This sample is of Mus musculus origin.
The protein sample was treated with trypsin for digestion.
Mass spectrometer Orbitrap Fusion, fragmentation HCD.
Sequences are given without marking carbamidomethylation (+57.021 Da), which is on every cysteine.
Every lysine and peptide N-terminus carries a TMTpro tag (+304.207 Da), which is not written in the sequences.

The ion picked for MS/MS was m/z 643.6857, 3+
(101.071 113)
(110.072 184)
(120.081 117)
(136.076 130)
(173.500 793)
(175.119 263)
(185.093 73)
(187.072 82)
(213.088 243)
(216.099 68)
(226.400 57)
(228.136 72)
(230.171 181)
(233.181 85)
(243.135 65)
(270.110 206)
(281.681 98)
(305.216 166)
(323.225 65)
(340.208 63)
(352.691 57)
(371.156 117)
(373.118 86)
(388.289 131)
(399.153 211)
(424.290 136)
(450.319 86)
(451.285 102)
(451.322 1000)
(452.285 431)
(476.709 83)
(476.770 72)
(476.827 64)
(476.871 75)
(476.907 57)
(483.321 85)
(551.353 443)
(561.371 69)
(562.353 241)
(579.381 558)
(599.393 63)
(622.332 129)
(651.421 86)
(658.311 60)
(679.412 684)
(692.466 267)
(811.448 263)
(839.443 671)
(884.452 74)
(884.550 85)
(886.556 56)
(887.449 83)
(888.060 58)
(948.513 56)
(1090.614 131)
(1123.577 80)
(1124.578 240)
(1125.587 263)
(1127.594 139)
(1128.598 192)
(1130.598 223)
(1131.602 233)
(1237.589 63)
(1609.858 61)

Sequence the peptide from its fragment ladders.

With m/z 643.6857 and charge 3+, the precursor has a neutral mass of 1928.035 Da.

The y-ion series, read from the C-terminus, with a start of 19.018 (water plus a proton):
y1 451.322: +432.304 = K(+304.21)
y2 579.381: +128.059 = Q
y3 692.466: +113.085 = L/I
y? 1090.614: +398.148 = a gap, left open
Final y -> MH+: 838.43 = a gap, left open

b ions: N-terminus first, starting mass one proton (1.007):
b1 452.285: +451.278 = F with the terminal +304.21
b2 551.353: +99.068 = V
b3 679.412: +128.059 = Q
b4 839.443: +160.031 = C(+57.02)
b? 1237.589: +398.146 = a gap, left open
What is left from the last b ion to MH+ less water: 673.44 = a gap, left open

Partial sequence: FVQC[gap 398.146]LQK. Each L may be isoleucine.

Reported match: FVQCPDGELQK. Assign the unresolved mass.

PDGE weighs 398.144, for the gap of 398.146.
Whole peptide: calculated 1928.032 Da, measured 1928.035.

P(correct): 0.99
Matched peaks:
y1 451.322
b3 679.412
b4 839.443
y2 579.381
b2 551.353
b1 452.285
y3 692.466
a4 811.448
int PD 213.088
y2-NH3 562.353
int PDGE 399.153
int PDG 270.110
tag ion 305.216
a1 424.290
y7 1090.614
imm. F 120.081
imm. Q 101.071
y2-NH3 2+ 281.681
a3 651.421
int CPD 373.118
int GE 187.072
int PD-CO 185.093
int VQ 228.136
y2-H2O 561.371
int EL 243.135
b8 1237.589